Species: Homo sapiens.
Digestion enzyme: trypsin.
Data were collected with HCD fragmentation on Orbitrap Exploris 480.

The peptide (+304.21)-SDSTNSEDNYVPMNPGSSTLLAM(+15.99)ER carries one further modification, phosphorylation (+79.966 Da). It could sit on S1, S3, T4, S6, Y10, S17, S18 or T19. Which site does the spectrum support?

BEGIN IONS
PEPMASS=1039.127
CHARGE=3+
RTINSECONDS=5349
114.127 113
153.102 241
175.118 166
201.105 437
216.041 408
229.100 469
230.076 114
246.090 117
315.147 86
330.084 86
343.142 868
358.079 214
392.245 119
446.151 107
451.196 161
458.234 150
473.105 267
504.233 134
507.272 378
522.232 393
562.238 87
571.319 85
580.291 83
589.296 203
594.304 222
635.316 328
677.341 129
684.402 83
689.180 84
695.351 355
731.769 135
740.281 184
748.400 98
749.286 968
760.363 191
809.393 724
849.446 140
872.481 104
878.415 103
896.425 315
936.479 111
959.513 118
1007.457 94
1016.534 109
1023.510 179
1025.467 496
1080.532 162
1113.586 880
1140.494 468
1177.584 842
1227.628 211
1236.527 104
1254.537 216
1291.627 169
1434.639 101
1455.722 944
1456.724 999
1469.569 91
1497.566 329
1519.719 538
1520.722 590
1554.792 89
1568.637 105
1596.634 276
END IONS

b6 at 896.425, b7 at 1025.467 and b8 at 1140.494 can be matched with the modification on Y10, but not with it on S6. Checked against b5 at 809.393, b7 at 1025.467 and b8 at 1140.494: Y10 fits, no fit for T4. There is a fit between b5 at 809.393, b7 at 1025.467 and b8 at 1140.494 and Y10, and none between b5 at 809.393, b7 at 1025.467 and b8 at 1140.494 and S3. So it is Y10: (+304.21)-SDSTNSEDNY(+79.97)VPMNPGSSTLLAM(+15.99)ER.

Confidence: 0.99
Assigned peaks:
y1 175.118
int. PM-CO 201.105
imm Y(ph) 216.041
int. PM 229.100
int. DN 230.076
int. MN 246.090
int. NY(+79.97)-CO 330.084
int. PMN 343.142
int. NY(+79.97) 358.079
b1 392.245
int. NSED 446.151
y3 451.196
y4-CH4SO 458.234
int. DNY(+79.97) 473.105
b2 507.272
y4 522.232
y5-CH4SO 571.319
y11-H2O^2+ 580.291
y11^2+ 589.296
b3 594.304
y5 635.316
b4-H2O 677.341
y6-CH4SO 684.402
b4 695.351
y6 748.400
y14^2+ 760.363
b5 809.393
y7 849.446
y8-CH4SO 872.481
b6-H2O 878.415
b6 896.425
y8 936.479
y9-CH4SO 959.513
b7-H2O 1007.457
y10-CH4SO 1016.534
y9 1023.510
b7 1025.467
y10 1080.532
y11-CH4SO 1113.586
b8 1140.494
y11 1177.584
y12-CH4SO 1227.628
b9-H2O 1236.527
b9 1254.537
y12 1291.627
y14-CH4SO 1455.722
y14-CH4SO 13C 1456.724
a10 1469.569
b10 1497.566
y14 1519.719
y14 13C 1520.722
y15-CH4SO 1554.792
a11 1568.637
b11 1596.634